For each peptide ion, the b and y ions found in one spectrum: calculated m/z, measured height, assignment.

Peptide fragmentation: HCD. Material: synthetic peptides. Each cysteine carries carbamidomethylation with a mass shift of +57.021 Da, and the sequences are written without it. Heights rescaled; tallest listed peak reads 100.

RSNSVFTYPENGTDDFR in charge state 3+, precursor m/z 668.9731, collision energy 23
  175.119|1 = y1
  244.140|3 = b2
  272.646|1 = b5²⁺
  322.187|14 = y2
  346.180|3 = b6²⁺
  396.704|10 = b7²⁺
  412.680|1 = y7²⁺
  437.214|2 = y3
  445.215|3 = b4
  478.235|2 = b8²⁺
  525.728|100 = y9²⁺
  544.284|15 = b5
  552.241|2 = y4
  591.283|1 = b10²⁺
  607.260|15 = y10²⁺
  653.289|4 = y5
  676.815|2 = b12²⁺
  691.352|18 = b6
  710.310|14 = y6
  792.400|40 = b7
  824.353|21 = y7
  953.396|9 = y8
  955.463|69 = b8
  1050.449|74 = y9
  1181.559|3 = b10
  1213.512|5 = y10
  1314.560|1 = y11

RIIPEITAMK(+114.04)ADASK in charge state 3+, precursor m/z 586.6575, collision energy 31
  147.113|10 = y1
  234.145|12 = y2
  240.668|4 = b4²⁺
  270.192|2 = b2
  305.182|14 = y3
  361.732|3 = b6²⁺
  367.196|4 = y6²⁺
  383.277|33 = b3
  412.255|15 = b7²⁺
  420.209|12 = y4
  432.716|19 = y7²⁺
  447.774|1 = b8²⁺
  468.234|14 = y8²⁺
  491.246|32 = y5
  513.294|1 = b9²⁺
  518.758|11 = y9²⁺
  575.300|2 = y10²⁺
  609.372|100 = b5
  722.456|46 = b6
  733.384|35 = y6
  823.504|16 = b7
  864.424|42 = y7
  894.541|17 = b8
  935.461|32 = y8
  1025.581|8 = b9
  1036.509|26 = y9
  1149.593|2 = y10

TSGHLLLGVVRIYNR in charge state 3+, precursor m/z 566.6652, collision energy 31
  175.119|7 = y1
  189.087|5 = b2
  383.167|14 = b4
  452.225|2 = y3
  488.788|16 = y8²⁺
  489.293|6 = b10²⁺
  496.251|10 = b5
  545.330|26 = y9²⁺
  565.309|3 = y4
  567.343|63 = b11²⁺
  601.872|82 = y10²⁺
  609.336|4 = b6
  658.414|100 = y11²⁺
  722.420|2 = b7
  726.944|12 = y12²⁺
  755.454|34 = y13²⁺
  762.438|1 = b14²⁺
  779.441|2 = b8
  798.970|8 = y14²⁺

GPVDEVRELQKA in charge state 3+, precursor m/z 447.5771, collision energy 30
  155.081|59 = b2
  218.150|31 = y2
  254.150|8 = b3
  422.256|11 = y7²⁺
  486.777|17 = y8²⁺
  544.291|77 = y9²⁺
  593.825|100 = y10²⁺